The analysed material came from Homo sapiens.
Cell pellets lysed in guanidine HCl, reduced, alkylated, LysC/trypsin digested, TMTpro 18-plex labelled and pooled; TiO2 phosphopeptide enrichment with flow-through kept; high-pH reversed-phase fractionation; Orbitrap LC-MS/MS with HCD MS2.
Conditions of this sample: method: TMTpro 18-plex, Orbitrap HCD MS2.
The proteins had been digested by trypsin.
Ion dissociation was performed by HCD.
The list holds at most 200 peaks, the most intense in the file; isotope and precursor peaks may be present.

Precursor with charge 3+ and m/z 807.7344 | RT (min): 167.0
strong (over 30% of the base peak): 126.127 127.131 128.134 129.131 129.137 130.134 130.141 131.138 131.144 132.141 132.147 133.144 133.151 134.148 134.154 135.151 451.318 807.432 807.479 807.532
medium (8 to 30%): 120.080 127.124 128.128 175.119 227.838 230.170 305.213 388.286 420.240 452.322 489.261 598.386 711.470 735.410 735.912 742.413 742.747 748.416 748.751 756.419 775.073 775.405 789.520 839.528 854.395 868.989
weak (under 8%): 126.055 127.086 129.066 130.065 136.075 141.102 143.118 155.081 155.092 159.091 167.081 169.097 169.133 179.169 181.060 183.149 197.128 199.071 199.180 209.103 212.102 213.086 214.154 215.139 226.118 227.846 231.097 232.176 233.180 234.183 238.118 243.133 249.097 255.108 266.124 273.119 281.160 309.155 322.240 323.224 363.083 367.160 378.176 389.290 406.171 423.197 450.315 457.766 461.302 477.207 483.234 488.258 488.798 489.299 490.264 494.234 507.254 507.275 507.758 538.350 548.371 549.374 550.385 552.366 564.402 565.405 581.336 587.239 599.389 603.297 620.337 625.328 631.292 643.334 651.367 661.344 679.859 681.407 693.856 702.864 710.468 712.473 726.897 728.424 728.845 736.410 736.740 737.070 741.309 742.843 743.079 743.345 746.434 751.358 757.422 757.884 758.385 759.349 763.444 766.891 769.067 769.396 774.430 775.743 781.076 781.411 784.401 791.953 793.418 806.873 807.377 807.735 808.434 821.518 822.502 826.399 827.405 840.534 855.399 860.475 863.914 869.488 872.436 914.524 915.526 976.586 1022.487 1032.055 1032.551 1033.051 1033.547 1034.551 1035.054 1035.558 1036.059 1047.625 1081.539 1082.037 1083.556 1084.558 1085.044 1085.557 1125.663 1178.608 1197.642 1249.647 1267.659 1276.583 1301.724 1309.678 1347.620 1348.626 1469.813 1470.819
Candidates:
* [TMTpro]-DS[Phospho]PGLPAS[Phospho]ANAHQLFK[TMTpro] (very high, 99%)
Modifications: a TMTpro tag on the N-terminus, phosphorylation on S2, phosphorylation on S8 and a TMTpro tag on K16; Calculated mass: 2420.1788 Da; Precursor error: +1.1 ppm; Explained intensity: 69%; Bond coverage: 12 of 15; Taxon: Homo sapiens; Residues the ladder does not order: P3-G4, P6-A7, S8-A9
Annotation: 120.080 -> F immonium | 126.127 -> reporter | 127.086 -> int PG-CO | 127.124 -> reporter | 127.131 -> reporter | 128.128 -> reporter | 128.134 -> reporter | 129.131 -> reporter | 129.137 -> reporter | 130.134 -> reporter | 130.141 -> reporter | 131.138 -> reporter | 131.144 -> reporter | 132.141 -> reporter | 132.147 -> reporter | 133.144 -> reporter | 133.151 -> reporter | 134.148 -> reporter | 134.154 -> reporter | 135.151 -> reporter | 141.102 -> int PA-CO | 155.081 -> int PG | 169.097 -> int PA | 209.103 -> int AH | 266.124 -> int HQ | 305.213 -> tag ion | 420.240 -> b1 | 451.318 -> y1 | 452.322 -> y1 13C | 488.798 -> y5++ | 489.261 -> b2-H3PO4 | 489.299 -> y5++ 13C | 490.264 -> b2-H3PO4 13C | 581.336 -> y7++ | 587.239 -> b2 | 598.386 -> y2 | 599.389 -> y2 13C | 643.334 -> b4-H3PO4 | 651.367 -> y9-H3PO4++ | 711.470 -> y3 | 712.473 -> y3 13C | 735.410 -> y11-H3PO4++ | 735.912 -> y11-H3PO4++ 13C | 736.410 -> y11-H3PO4++ 13C2 | 741.309 -> b4 | 742.843 -> b12-H3PO4++ | 743.345 -> b12-H3PO4++ 13C | 756.419 -> b5-H3PO4 | 757.422 -> b5-H3PO4 13C | 775.073 -> precursor-H3PO4+++ | 775.405 -> precursor-H3PO4+++ 13C | 775.743 -> precursor-H3PO4+++ 13C2 | 784.401 -> y11++ | 791.953 -> y12-H3PO4++ | 807.735 -> precursor+++ | 821.518 -> y4-H2O | 822.502 -> y4-NH3 | 826.399 -> a5 | 827.405 -> a5 13C | 839.528 -> y4 | 840.534 -> y4 13C | 854.395 -> b5 | 855.399 -> b5 13C | 868.989 -> y14-H3PO4++ | 869.488 -> y14-H3PO4++ 13C | 976.586 -> y5 | 1022.487 -> b7 | 1047.625 -> y6 | 1276.583 -> b10-H3PO4 | 1301.724 -> y9-H3PO4 | 1347.620 -> b11-H3PO4 | 1348.626 -> b11-H3PO4 13C | 1469.813 -> y11-H3PO4 | 1470.819 -> y11-H3PO4 13C